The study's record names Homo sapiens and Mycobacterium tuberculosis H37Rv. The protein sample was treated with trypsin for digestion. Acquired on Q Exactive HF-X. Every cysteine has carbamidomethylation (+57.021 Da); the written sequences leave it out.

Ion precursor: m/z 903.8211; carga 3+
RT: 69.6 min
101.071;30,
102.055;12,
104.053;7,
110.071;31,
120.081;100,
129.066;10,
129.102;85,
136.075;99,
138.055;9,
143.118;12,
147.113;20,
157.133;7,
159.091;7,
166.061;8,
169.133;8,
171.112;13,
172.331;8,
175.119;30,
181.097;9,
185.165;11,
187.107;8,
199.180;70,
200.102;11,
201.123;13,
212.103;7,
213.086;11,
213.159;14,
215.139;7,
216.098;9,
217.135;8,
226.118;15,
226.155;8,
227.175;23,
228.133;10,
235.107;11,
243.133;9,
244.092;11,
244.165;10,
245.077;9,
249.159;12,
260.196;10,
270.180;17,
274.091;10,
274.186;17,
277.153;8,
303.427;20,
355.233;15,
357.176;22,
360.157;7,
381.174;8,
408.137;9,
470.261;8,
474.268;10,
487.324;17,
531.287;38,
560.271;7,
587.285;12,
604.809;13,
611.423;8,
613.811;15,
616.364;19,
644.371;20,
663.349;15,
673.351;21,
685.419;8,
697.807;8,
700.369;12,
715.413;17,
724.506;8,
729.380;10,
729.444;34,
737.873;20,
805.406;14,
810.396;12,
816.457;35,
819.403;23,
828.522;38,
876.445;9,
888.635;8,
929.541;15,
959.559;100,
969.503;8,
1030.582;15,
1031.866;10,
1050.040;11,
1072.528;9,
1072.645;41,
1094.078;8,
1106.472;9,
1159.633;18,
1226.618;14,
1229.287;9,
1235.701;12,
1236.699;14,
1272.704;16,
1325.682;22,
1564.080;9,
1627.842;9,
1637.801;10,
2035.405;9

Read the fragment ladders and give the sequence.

Precursor neutral mass is 2708.441 Da (m/z 903.8211, charge state 3+).

y series, C-terminal residue first, counted from water plus a proton (19.018):
y1 147.113: +128.095 = K
y2 260.196: +113.083 = L/I
y4 487.324: +227.128 = a gap that fits A + R, or L/I + N, or Q + V (order open)
y5 616.364: +129.040 = E
y6 729.444: +113.080 = L/I
y7 828.522: +99.078 = V
y8 959.559: +131.037 = M
y9 1072.645: +113.086 = L/I
y10 1235.701: +163.056 = Y
Final y -> MH+: 1473.75 = residues left unassigned

b series read N-terminus first; origin at a proton (1.007):
b2 227.175: +226.168 = a mass that would fit L/I + L/I
b3 355.233: +128.058 = Q
b5 611.423: +256.190 = a mass that would fit K + K
b6 724.506: +113.083 = L/I
b? 1637.801: +913.295 = residues left unassigned

b 724.506 plus y 1235.701 differs from the neutral mass plus two protons by 750.25 = residues left unassigned

Together the steps give {226.168}Q{256.190}L{750.25}YLMVLE{227.128}LK, with each open stretch written as its mass. I and L are not distinguished.

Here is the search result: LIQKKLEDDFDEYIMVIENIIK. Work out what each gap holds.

226.168 Da is LI, whose residues add up to 226.168.
256.190 Da is KK, whose residues add up to 256.190.
750.25 Da is EDDFDE, whose residues add up to 750.234.
227.128 Da is NI, whose residues add up to 227.127.
Peptide mass: 2708.435 Da (calculated).

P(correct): 0.99
Peak annotations: immonium Q 101.071; immonium E 102.055; immonium M 104.053; immonium F 120.081; y1-H2O 129.102; immonium Y 136.075; y1 147.113; internal VI-CO 185.165; a2 199.180; internal VI 213.159; internal LE-CO 215.139; internal EN-CO 216.098; b2 227.175; internal NI 228.133; internal LE 243.133; internal EN 244.092; y4++ 244.165; internal ED 245.077; internal YI-CO 249.159; y2 260.196; internal YI 277.153; b3 355.233; internal IEN 357.176; internal DEY 408.137; internal IENI 470.261; y4 487.324; b5 611.423; y5 616.364; b11++ 673.351; b6 724.506; y6 729.444; b12++ 737.873; y13-NH3++ 805.406; b13-H2O++ 810.396; b13++ 819.403; y7 828.522; y8 959.559; y9 1072.645; y10 1235.701; y10 M+1 1236.699; b13 1637.801